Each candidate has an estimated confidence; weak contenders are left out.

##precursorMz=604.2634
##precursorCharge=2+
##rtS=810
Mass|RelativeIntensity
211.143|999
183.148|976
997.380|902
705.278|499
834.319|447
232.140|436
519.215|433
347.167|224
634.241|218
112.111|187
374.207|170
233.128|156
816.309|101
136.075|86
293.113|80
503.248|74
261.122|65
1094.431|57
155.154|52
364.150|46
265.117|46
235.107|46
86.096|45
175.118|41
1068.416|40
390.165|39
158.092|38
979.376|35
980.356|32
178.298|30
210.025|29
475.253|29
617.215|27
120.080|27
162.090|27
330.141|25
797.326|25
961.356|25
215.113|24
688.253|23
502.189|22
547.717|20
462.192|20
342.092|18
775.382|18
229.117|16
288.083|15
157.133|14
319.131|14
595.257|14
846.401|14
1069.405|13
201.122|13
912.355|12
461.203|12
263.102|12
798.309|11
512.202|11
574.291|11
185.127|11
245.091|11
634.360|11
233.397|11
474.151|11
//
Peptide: [Delta:H(2)C(2)]-IAYEADGDDGR, 85%
Mods: an acetaldehyde adduct on the N-terminus; Intensity explained: 89%; Bonds covered: 10 of 10; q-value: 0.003; Observed mass: 1206.512 Da
Peak identities: [(86.096, "immonium L/I"), (112.111, "a1"), (136.075, "immonium Y"), (158.092, "y1-NH3"), (175.118, "y1"), (183.148, "a2"), (211.143, "b2"), (215.113, "y2-NH3"), (232.140, "y2"), (235.107, "AY internal"), (265.117, "YE-CO internal"), (288.083, "DGD internal"), (293.113, "YE internal"), (330.141, "y3-NH3"), (347.167, "y3"), (364.150, "AYE internal"), (374.207, "b3"), (462.192, "y4"), (475.253, "a4"), (502.189, "y5-NH3"), (503.248, "b4"), (519.215, "y5"), (574.291, "b5"), (595.257, "precursor-H2O++"), (617.215, "y6-NH3"), (634.241, "y6"), (688.253, "y7-NH3"), (705.278, "y7"), (816.309, "y8-H2O"), (834.319, "y8"), (979.376, "y9-H2O"), (980.356, "y9-NH3"), (997.380, "y9"), (1068.416, "y10")]

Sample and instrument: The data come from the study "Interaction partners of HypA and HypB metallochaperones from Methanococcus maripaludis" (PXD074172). Sample: Methanococcus maripaludis. Digestion enzyme: trypsin. The mass spectrometer used for acquisition was Orbitrap Fusion Lumos.